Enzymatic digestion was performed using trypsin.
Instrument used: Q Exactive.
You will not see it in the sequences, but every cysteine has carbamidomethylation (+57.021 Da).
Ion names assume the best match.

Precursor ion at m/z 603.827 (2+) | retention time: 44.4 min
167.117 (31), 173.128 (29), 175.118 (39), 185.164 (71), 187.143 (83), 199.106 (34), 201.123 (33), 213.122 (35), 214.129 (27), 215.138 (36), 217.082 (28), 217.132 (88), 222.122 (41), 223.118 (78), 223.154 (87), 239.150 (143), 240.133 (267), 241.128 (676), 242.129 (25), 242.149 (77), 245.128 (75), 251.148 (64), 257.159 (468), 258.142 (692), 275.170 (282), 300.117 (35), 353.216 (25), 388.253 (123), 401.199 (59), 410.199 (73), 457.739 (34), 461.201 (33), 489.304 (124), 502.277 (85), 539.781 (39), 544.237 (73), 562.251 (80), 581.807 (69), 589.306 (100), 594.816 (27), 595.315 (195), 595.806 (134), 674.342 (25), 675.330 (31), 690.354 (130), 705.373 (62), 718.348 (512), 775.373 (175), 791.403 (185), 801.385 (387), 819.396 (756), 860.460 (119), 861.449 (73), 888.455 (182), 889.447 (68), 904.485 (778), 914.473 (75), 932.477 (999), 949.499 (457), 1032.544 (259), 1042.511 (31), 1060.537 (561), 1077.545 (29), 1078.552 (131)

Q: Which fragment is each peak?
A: 187.143 = internal TL-CO; 215.138 = internal TL; 217.082 = internal SE; 217.132 = internal PF-CO; 241.128 = b2-NH3; 242.149 = internal LQ; 245.128 = internal PF; 257.159 = y2-H2O; 258.142 = y2-NH3; 275.170 = y2; 388.253 = y3; 401.199 = b7-H2O++; 410.199 = b7++; 457.739 = b8-H2O++; 461.201 = internal PFSE; 489.304 = y4; 502.277 = b4; 562.251 = internal PFSET; 589.306 = b5; 594.816 = parent-H2O++; 595.315 = parent-NH3++; 675.330 = internal PFSETL; 690.354 = a6; 705.373 = y6; 718.348 = b6; 791.403 = a7; 801.385 = b7-H2O; 819.396 = b7; 904.485 = a8; 914.473 = b8-H2O; 932.477 = b8; 949.499 = y8; 1032.544 = a9; 1060.537 = b9

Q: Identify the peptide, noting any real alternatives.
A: TRPFSETLQK
Probability: 99%
Not ruled out: none found

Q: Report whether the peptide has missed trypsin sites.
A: There are none.

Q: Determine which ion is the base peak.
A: It is b8 at m/z 932.477: the first 8 residues (TRPFSETL), charge 1+.